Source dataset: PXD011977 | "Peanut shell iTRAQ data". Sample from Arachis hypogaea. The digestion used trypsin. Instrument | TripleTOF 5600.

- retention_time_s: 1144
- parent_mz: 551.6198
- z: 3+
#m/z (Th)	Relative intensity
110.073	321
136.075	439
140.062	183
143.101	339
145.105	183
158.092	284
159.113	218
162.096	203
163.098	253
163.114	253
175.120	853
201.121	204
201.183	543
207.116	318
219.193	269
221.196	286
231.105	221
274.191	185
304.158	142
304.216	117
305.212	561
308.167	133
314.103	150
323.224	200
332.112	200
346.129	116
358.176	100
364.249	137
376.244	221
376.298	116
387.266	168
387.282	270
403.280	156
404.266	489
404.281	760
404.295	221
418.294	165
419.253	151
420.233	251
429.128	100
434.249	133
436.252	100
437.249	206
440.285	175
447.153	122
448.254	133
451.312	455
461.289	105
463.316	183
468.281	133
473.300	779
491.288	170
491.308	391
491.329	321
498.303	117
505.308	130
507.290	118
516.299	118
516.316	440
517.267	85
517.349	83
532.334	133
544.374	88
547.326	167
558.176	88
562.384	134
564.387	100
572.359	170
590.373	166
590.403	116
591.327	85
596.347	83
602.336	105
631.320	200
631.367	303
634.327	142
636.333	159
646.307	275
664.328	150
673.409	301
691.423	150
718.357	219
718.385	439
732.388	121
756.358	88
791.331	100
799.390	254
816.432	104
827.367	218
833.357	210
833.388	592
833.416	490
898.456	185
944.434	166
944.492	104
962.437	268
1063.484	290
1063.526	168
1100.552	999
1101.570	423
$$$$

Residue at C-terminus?
Arginine (R)

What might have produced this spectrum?
(itraq8)-VSVTEDSDELVR, probability 0.99

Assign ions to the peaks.
y1 175.120, b2-H2O 473.300, b1 404.281, y7 833.388, whole tag 305.212, y4 516.316, y6 718.385, b2 491.308, b4-H2O 673.409, y9 1063.484, y1-NH3 158.092, y8 962.437, y2 274.191, a2 463.316, b3-H2O 572.359, y3 387.266, b3 590.373, y8-H2O 944.434, b4 691.423, a3 562.384, y4-H2O 498.303

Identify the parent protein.
Translation initiation factor eIF2B subunit epsilon (Ahy_A06g027457, A0A445CNQ1), residues 13 to 24; it is shared, with other genes numbering 1.

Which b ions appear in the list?
b1, b2, b3 and b4.